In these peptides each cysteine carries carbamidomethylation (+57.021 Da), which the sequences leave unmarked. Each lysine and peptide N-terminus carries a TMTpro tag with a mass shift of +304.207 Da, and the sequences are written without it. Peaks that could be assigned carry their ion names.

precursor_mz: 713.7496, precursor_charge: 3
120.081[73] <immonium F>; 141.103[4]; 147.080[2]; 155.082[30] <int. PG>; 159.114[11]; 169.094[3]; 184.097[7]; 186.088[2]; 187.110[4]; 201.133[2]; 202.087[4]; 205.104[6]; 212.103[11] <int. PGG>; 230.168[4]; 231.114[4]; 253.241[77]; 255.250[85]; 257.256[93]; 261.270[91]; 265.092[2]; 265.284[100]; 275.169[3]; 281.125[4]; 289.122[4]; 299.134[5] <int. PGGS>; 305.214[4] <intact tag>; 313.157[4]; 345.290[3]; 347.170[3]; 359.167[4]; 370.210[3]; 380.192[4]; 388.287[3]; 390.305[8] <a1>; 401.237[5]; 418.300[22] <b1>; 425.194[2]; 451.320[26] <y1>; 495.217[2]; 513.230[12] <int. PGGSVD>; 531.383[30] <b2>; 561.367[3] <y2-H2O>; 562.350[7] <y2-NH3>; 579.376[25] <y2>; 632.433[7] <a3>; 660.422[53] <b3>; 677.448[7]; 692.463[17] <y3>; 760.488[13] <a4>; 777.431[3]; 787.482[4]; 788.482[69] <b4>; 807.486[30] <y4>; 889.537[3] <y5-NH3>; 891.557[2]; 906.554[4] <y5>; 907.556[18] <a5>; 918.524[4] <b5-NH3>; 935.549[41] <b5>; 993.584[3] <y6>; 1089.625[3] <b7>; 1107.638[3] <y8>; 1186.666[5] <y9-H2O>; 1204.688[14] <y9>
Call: ILEQFPGGSVDLQK, near certain
Modified residues: only the fixed ones; Molecular formula: C85[13C]14H161N19[15N]4O28; Calculated mass: 2138.2233 Da; Error: +1.7 ppm; Backbone bonds with an ion: 13 of 13; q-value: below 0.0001; Measured neutral mass: 2138.227 Da

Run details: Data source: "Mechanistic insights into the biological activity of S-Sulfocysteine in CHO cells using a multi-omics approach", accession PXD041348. The sample is from Cricetulus griseus. Digestion was done with trypsin. For these measurements the instrument was timsTOF Pro.